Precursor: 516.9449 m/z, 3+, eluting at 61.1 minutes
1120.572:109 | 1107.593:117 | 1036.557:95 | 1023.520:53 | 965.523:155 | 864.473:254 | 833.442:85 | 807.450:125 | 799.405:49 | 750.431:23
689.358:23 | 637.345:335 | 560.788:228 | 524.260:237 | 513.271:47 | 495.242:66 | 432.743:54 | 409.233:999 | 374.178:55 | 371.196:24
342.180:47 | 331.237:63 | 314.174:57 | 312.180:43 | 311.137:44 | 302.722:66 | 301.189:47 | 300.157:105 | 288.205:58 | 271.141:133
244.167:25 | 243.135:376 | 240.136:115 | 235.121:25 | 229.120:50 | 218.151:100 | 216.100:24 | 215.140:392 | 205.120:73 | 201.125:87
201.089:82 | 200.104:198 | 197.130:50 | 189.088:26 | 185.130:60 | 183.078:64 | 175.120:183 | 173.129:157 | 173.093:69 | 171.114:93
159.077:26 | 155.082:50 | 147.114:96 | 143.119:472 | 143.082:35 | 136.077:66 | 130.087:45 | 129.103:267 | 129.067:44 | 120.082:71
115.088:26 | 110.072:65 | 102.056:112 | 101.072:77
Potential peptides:
- LEAQAATGGIIDPHR - 0.99
PTMs: none | Monoisotopic mass: 1547.8056 Da | Error: +4.7 ppm | Explained intensity: 71% | Source protein: Desmoplakin (DSP, P15924) | Precursor neutral mass: 1547.813 Da | Order taken from the database: L1-E2
Marked peaks: y3 409.233, GI-28 internal 143.119, a2 215.140, b2 243.135, y5 637.345, y8 864.473, y4 524.260, AQ internal 200.104, y1 175.120, y9 965.523, AQA internal 271.141, y7 807.450, y11 1107.593, Imm-E 102.056, y10 1036.557, GI internal 171.114, ID-28 internal 201.125, EA internal 201.089, Imm-Q 101.072, y3^2 205.120, AT internal 173.093, Imm-H 110.072, EA-18 internal 183.078, b3 314.174, y8^2 432.743, AT-18 internal 155.082, ID internal 229.120, b9 799.405, AQAA internal 342.180, b5 513.271, y2 312.180, AA internal 143.082, TG internal 159.077, AA-28 internal 115.088, PH internal 235.121, TGG internal 216.100, y6 750.431

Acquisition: The material is from Homo sapiens. The sample: material: saliva; clinical group: healthy. Fragmentation was done with HCD.